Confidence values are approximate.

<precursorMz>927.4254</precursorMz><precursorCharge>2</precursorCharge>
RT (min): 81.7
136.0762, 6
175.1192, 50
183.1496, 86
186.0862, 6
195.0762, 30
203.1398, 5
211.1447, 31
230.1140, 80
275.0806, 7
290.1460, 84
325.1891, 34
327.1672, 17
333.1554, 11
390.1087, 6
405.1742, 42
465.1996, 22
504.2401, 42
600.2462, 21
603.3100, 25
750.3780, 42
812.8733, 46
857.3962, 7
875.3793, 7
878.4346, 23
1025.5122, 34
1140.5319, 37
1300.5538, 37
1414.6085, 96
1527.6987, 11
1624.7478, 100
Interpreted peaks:
y1 175.12
internal PI-CO 183.15
internal PI 211.14
b2 230.11
internal NC[Carbamidomethyl] 275.08
y2 290.15
internal PIN 325.19
b3 327.17
internal NC[Carbamidomethyl]D 390.11
y3 405.17
y4 504.24
internal PINC[Carbamidomethyl]D 600.25
y5 603.31
y6 750.38
y13^2+ 812.87
y7 878.43
y8 1025.51
y9 1140.53
y10 1300.55
y11 1414.61
y12 1527.70
y13 1624.75
Matches:
1) TQPINC[Carbamidomethyl]DFQFVVDDR [0.99]
Chemical formula: C80H120N22O27S
Monoisotopic mass: 1852.8414 Da
Mass error: -2.8 ppm
Explained intensity: 91%
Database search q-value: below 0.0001
Order not shown by the fragments: T1-Q2

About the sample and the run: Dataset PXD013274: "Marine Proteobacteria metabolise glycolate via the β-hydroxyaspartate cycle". Species of origin: Paracoccus denitrificans PD1222. Conditions of this sample: strain: PD1222; material: cells; time: mid-exponential phase; extract: SDS lysate, tryptic peptides (SP3). Enzyme: trypsin. The mass spectrometer used for acquisition was Q Exactive.